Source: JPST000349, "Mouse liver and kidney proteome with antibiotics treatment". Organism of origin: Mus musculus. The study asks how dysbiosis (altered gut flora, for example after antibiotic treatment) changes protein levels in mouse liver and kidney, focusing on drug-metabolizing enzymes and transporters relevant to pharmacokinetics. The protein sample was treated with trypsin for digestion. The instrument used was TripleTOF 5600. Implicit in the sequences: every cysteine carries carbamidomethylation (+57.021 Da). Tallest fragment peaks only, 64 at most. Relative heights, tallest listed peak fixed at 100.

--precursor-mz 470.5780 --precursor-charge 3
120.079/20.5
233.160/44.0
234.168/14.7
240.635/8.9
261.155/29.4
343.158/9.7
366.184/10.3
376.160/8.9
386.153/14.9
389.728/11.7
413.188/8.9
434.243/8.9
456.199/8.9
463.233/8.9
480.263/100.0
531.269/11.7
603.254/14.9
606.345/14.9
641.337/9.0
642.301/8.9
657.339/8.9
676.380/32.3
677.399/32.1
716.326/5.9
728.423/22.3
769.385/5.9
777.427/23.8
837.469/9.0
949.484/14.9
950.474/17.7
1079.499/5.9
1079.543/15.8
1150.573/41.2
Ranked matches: {"LFAEGDTPVPHAR": "strong"}
Formula: C63H96N18O19
Theoretical neutral mass: 1408.7099 Da
Explained intensity: 50%
Bond coverage: 5 of 12
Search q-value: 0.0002
Observed mass: 1408.712 Da
Ion assignments: imm(F) at 120.08, a2 at 233.16, y4^2 at 240.64, b2 at 261.16, y3-NH3 at 366.18, y4-NH3 at 463.23, y4 at 480.26, y6 at 676.38, b7-H2O at 716.33, y7 at 777.43, y9 at 949.48